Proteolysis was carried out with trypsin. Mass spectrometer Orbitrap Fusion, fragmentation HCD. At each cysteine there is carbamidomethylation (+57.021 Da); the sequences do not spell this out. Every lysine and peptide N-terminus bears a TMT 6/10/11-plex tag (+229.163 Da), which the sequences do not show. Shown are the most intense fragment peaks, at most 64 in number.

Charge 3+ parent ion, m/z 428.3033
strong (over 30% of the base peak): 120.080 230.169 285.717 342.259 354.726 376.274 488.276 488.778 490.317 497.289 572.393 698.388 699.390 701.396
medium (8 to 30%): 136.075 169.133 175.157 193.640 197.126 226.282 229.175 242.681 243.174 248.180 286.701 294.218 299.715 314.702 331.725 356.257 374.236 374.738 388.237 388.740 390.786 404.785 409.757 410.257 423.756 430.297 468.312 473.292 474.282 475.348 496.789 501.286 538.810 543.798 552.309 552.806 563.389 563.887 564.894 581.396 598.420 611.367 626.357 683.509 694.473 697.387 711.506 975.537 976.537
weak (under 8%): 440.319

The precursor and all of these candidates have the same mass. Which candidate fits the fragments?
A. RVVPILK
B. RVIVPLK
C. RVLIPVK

Answer: C, RVLIPVK.

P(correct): 95%
Fragment ions: 193.640: b1²⁺; 230.169: cleaved tag; 243.174: b2²⁺; 286.701: y3²⁺; 299.715: b3²⁺; 356.257: b4²⁺; 376.274: y1; 404.785: b5²⁺; 468.312: b2-NH3; 475.348: y2; 572.393: y3; 581.396: b3-NH3; 598.420: b3; 683.509: a4; 694.473: b4-NH3; 711.506: b4